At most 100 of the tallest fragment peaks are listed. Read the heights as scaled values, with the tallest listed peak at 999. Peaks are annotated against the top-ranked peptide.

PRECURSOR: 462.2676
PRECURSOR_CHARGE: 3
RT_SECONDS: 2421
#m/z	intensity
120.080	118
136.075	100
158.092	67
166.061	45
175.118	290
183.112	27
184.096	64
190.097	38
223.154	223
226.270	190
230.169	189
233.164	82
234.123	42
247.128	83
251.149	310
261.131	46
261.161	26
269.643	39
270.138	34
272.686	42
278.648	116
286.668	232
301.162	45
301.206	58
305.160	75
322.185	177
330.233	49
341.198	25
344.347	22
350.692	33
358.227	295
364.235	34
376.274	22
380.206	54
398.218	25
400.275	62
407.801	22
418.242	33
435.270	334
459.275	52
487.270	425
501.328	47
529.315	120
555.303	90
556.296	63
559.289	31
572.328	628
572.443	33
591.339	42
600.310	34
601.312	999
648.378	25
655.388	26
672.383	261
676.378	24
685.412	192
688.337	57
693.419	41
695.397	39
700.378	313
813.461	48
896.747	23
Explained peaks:
- y1, 175.118
- y2, 322.185
- y3, 435.270
- y4, 572.328
- y4²⁺, 286.668
- y5, 685.412
- b1, 358.227
- b2, 487.270
- b3, 601.312
- b4, 700.378
- b5, 813.461
- y1-NH3, 158.092
- y2-NH3, 305.160
- y3-NH3, 418.242
- y4-NH3, 555.303
- a1, 330.233
- a2, 459.275
- a4, 672.383
- int(IH-CO), 223.154
- int(IH), 251.149
- int(IHL), 364.235
- int(HLF), 398.218
- F immonium, 120.080
- cleaved tag, 230.169
Peptide: [TMT6plex]-QENVIHLFR
Chance of being right: 99%
Mods: a TMT 6/10/11-plex tag on the N-terminus
Formula: C60[13C]4H102N17[15N]O16
Theoretical neutral mass: 1383.7826 Da
Bond coverage: 8 of 8
Protein match: Centrosomal protein of 290 kDa (CEP290, O15078)
Position in protein: 45-53
Precursor neutral mass: 1383.781 Da
Order not shown by the fragments: none

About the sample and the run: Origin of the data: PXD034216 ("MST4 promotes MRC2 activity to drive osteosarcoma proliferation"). The specimen is from Homo sapiens. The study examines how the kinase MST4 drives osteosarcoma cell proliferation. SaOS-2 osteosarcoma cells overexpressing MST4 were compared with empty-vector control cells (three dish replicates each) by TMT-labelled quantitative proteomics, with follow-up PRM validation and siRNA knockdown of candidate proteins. Sample details: strain: SaOS-2; material: osteosarcoma cells; tmt mix: MST4 overexpression and empty vector control, three replicates each. Digestion of the proteins employed trypsin. Instrument: Orbitrap Fusion; fragmentation: HCD.